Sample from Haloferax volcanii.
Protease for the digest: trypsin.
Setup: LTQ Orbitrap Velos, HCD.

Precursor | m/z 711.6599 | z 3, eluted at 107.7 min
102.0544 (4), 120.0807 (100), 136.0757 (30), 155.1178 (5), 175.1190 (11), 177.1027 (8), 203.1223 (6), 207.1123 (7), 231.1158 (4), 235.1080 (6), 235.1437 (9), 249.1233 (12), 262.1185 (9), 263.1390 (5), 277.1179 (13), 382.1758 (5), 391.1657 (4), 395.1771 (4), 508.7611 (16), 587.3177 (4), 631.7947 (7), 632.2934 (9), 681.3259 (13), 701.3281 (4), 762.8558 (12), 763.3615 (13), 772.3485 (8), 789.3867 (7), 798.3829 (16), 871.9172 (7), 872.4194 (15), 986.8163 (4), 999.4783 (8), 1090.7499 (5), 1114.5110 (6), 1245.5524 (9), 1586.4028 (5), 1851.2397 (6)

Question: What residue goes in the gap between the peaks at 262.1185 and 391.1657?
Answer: The match is glutamate (E): gap 129.0472, residue mass 129.0426.

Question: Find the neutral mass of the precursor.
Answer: Result 2131.958 Da; calc: (m/z − 1.00728) × 3.

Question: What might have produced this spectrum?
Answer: GGFEFAYVMDNLAEERER
Assignment confidence: 99%

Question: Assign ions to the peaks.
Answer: 175.1190: y1; 789.3867: y6; 508.7611: y8(2+); 631.7947: y10(2+); 681.3259: y11(2+); 762.8558: y12(2+); 798.3829: y13(2+); 871.9172: y14(2+); 262.1185: b3; 391.1657: b4; 701.3281: y5-17; 772.3485: y6-17; 999.4783: y8-17; 1114.5110: y9-17; 1245.5524: y10-17; 203.1223: internal-VM-28; 207.1123: internal-AY-28; 231.1158: internal-VM; 235.1080: internal-AY; 235.1437: internal-YV-28; 249.1233: internal-FE-28; 263.1390: internal-YV; 277.1179: internal-FE; 382.1758: internal-FAY; 102.0544: immonium E; 120.0807: immonium F; 136.0757: immonium Y; 632.2934: y10(2+) iso1; 763.3615: y12(2+) iso1; 872.4194: y14(2+) iso1

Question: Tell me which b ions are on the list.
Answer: b3 and b4.

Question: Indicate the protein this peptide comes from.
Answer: Elongation factor 1-alpha (tuf, A0A6C0USX6), residues 51 to 68; the same sequence is also encoded elsewhere (other genes: 1).